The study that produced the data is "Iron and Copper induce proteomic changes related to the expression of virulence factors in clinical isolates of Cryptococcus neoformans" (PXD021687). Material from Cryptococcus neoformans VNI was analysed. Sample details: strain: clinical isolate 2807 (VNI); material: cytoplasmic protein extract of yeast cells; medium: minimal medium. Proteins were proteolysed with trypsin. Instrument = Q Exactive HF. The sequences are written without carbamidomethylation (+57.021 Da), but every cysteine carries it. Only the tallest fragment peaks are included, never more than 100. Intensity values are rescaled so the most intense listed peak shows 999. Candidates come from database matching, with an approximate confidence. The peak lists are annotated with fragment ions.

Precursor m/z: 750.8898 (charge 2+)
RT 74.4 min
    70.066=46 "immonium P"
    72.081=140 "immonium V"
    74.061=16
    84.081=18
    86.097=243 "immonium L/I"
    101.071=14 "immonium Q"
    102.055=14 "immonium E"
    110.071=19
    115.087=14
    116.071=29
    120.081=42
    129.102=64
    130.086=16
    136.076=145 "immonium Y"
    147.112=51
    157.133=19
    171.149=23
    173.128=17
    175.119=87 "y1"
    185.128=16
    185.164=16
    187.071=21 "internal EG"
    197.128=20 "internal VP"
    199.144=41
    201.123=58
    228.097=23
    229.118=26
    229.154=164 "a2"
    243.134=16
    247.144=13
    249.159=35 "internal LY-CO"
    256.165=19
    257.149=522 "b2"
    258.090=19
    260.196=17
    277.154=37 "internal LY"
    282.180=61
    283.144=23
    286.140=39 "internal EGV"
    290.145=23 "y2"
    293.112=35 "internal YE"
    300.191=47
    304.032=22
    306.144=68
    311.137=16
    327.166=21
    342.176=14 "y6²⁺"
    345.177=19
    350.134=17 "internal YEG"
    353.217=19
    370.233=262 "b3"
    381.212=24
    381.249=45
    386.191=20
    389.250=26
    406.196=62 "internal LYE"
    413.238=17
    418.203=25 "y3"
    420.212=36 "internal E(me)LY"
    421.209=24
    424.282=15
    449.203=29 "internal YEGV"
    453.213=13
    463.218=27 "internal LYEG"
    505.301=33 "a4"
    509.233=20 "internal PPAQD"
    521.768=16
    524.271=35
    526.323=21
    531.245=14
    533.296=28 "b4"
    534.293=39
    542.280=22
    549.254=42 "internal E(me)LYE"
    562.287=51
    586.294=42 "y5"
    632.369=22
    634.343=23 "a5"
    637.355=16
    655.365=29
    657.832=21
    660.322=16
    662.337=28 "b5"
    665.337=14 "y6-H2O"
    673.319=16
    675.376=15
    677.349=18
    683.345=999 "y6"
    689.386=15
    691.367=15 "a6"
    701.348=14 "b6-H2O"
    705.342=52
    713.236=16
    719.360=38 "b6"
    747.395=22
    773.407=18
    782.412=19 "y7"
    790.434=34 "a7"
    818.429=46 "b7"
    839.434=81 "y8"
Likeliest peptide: LE(me)LYEGVPPAQDR
Assignment confidence: probable, 90%
Calculated monoisotopic mass: 1499.7620 Da
Intensity explained: 70%
Backbone bonds with an ion: 10 of 12
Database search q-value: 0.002
Source protein: Large subunit ribosomal protein L13 (CNAG_06231, J9W0I6)
Species: Cryptococcus neoformans
Measured neutral mass: 1499.765 Da
Order not shown by the fragments: L1-E2, P9-A10